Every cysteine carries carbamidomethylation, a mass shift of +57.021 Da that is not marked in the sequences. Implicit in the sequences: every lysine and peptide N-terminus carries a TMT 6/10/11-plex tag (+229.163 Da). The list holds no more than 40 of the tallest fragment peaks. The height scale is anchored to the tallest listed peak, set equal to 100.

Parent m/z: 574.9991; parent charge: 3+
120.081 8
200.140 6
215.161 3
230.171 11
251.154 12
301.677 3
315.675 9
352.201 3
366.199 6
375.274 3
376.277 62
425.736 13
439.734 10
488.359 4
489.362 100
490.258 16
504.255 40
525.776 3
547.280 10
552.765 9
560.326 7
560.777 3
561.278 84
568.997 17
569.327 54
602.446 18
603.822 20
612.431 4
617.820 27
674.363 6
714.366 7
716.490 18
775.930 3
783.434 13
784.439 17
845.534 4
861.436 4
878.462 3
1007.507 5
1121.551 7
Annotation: {"376.277": "y1", "489.362": "y2", "602.446": "y3", "716.490": "y4", "845.534": "y5", "251.154": "b2++", "315.675": "b3++", "366.199": "b4++", "878.462": "b5", "439.734": "b5++", "1007.507": "b6", "504.255": "b6++", "1121.551": "b7", "561.278": "b7++", "617.820": "b8++", "674.363": "b9++", "714.366": "b4-NH3", "861.436": "b5-NH3", "552.765": "b7-NH3++", "568.997": "precursor-H2O+++", "569.327": "precursor-NH3+++", "120.081": "immonium F", "230.171": "cleaved tag"}
Leading candidate: RDETFENIIK
Match confidence: almost certain
Close rivals: n/a
Calculated monoisotopic mass: 1721.9718 Da
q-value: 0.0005
From protein: Phototropin (PHOT, Q8LPD9)
Taxon: Chlamydomonas reinhardtii

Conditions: Sampled organism(s): Chlamydomonas reinhardtii. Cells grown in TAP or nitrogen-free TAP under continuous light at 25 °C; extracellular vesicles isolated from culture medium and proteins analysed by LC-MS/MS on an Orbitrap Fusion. The enzyme used for digestion was trypsin. Spectra were recorded on Orbitrap Fusion using HCD fragmentation.